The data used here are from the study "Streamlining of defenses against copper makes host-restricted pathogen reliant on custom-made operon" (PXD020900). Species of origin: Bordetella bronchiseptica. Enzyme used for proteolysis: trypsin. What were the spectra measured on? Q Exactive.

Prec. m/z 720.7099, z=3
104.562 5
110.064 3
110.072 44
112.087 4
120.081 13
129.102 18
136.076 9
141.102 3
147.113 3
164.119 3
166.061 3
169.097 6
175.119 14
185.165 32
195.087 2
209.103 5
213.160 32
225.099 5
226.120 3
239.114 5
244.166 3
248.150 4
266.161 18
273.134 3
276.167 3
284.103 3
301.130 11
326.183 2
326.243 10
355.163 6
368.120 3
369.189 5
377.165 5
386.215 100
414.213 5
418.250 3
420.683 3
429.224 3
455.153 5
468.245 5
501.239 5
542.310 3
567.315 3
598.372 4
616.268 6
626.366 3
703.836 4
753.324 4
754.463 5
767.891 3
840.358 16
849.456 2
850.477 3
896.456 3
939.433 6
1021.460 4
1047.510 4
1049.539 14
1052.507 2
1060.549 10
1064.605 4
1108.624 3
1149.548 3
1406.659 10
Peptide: VILYHKPAGEIVSHDDPGGR
Chance of being right: 0.99
Next best: none found
Modifications: none; Formula: C96H150N28O29; Error: -2.1 ppm; Share of listed intensity explained: 77%; Bond coverage: 12 of 19; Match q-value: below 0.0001; Order taken from the database: V1-I2, Y4-H5, P7-E10, P17-G19
Identified fragments: imm(H) = 110.072, imm(R-NH3) = 112.087, imm(Y) = 136.076, PA-CO internal = 141.102, PA internal = 169.097, y1 = 175.119, a2 = 185.165, b2 = 213.160, SH internal = 225.099, PAG internal = 226.120, HK internal = 266.161, YH-CO internal = 273.134, YH internal = 301.130, b3 = 326.243, PAGE internal = 355.163, HDD internal = 368.120, y4-NH3 = 369.189, y7++ = 377.165, y4 = 386.215, LYH internal = 414.213, y8++ = 420.683, YHK internal = 429.224, SHDD internal = 455.153, PAGEI internal = 468.245, y5 = 501.239, LYHK internal = 542.310, PAGEIV internal = 567.315, a5 = 598.372, y6 = 616.268, b5 = 626.366, y14++ = 703.836, y7 = 753.324, b6 = 754.463, y15++ = 767.891, y8 = 840.358, y9 = 939.433, y10 = 1052.507, b10 = 1108.624, y14 = 1406.659